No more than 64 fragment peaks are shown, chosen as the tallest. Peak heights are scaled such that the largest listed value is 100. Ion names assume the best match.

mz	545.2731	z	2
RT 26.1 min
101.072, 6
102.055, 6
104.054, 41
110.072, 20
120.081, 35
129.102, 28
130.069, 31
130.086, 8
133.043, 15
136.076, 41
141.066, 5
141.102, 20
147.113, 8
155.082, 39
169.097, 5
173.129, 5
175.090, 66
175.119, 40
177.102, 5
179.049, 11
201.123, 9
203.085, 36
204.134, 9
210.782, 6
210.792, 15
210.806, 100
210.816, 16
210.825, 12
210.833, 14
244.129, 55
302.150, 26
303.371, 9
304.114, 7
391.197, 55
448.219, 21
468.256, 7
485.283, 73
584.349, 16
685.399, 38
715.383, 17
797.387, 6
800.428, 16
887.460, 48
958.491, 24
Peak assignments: y1 (175.12); y4 (485.28); y5 (584.35); y6 (685.40); y7 (800.43); y8 (887.46); y9 (958.49); b2 (203.09); y4-NH3 (468.26); a2 (175.09); int SDT (304.11); imm M (104.05)
Candidate: MASDTVPNVR
Estimated confidence: 99%
Elemental formula: C44H76N14O16S
Monoisotopic mass: 1088.5284 Da
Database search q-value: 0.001
Precursor neutral mass: 1088.532 Da
Residues the ladder does not order: P7-V9

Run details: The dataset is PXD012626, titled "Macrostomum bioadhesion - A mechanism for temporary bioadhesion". The sample was sourced from Macrostomum lignano. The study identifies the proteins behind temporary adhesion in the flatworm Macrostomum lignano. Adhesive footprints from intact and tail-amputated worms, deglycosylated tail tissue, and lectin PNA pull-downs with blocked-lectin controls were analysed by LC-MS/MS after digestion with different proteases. The sample: strain: DV1; material: tail tissue; extract: deglycosylated. Enzymatic digestion was performed using trypsin. Setup: Q Exactive, HCD.